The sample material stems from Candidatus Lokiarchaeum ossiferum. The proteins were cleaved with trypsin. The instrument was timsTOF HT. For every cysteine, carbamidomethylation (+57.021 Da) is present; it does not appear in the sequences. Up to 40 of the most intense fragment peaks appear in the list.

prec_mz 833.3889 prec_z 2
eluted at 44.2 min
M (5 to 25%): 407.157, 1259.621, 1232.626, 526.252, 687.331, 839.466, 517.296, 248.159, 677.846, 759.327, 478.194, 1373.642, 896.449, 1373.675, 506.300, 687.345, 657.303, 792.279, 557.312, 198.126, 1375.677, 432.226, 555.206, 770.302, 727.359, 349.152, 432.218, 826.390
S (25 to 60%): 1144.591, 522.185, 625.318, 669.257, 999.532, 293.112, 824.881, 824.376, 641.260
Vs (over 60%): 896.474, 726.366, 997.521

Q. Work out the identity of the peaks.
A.
248.159 → y2 +TK
526.252 → y4 +YD
625.318 → y5 +V
726.366 → y6 +T
839.466 → y7 +L
896.474 → y8 +G
997.521 → y9 +T
1144.591 → y10 +F
1259.621 → y11 +D
1373.675 → y12 +N
687.331 → y12^2
293.112 → b2 +YE
407.157 → b3 +N
522.185 → b4 +D
669.257 → b5 +F
770.302 → b6 +T
641.260 → a5
824.376 → p-H2O^2
824.881 → p-NH3^2
478.194 → internal NDFT

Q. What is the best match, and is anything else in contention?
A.
1. YENDFTGLTVYDTK	near certain

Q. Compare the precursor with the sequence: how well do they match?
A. The expected m/z is 833.3858, making the error +3.8 ppm.

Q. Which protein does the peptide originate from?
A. VCBS repeat-containing protein (NEF87_004126, A0ABY6HWT4), residues 1770 to 1783.

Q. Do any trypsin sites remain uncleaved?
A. No missed sites.

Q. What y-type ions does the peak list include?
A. y2, y4, y5, y6, y7, y8, y9, y10, y11 and y12.